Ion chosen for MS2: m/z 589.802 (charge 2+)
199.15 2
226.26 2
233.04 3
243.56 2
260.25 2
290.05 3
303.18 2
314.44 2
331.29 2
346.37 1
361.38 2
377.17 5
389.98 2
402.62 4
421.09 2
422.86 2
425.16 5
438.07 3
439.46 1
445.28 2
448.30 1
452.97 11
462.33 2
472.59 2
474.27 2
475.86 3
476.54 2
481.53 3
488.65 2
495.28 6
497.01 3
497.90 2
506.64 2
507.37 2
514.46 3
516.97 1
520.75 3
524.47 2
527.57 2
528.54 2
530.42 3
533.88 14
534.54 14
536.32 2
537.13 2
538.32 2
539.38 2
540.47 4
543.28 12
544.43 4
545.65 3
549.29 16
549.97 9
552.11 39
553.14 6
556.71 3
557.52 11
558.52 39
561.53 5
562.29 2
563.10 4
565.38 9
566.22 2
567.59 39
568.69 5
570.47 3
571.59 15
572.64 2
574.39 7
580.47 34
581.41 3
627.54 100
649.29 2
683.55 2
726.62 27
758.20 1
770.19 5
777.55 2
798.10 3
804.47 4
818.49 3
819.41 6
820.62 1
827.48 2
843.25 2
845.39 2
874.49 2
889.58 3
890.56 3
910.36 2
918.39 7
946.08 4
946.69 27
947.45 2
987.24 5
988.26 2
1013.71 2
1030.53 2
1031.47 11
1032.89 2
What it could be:
1. TMGYVPGAINR: confident
Calculated monoisotopic mass: 1177.5914 Da
Backbone bonds with an ion: 7 of 10
Species: Acetobacterium wieringae
Precursor neutral mass: 1177.589 Da
Identified fragments: 530.42 is y5+, 580.47 is prec-H2O++, 627.54 is y6+, 726.62 is y7+, 777.55 is b8+, 889.58 is y8+, 890.56 is b9+, 946.69 is y9+

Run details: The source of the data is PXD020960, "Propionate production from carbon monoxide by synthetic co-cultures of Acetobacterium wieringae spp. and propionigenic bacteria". Species in the dataset: Acetobacterium wieringae and Anaerotignum neopropionicum DSM 3847. Recorded for this sample: strain: Acetobacterium wieringae strain JM + Anaerotignum neopropionicum DSM 3847; material: cell pellet; treatment: carbon monoxide with 20 mM acetate; medium: basal medium with 1 mM formate, 0.1 g/L yeast extract, 20 mM acetate, CO/N2/CO2 (50:30:20) headspace; time: day 15; extract: SDS lysate, in-gel trypsin digest; fraction: gel slice 3. The peptides come from proteins digested with trypsin. Instrument: LTQ Orbitrap, CID. Fragment tolerance: 0.5 m/z.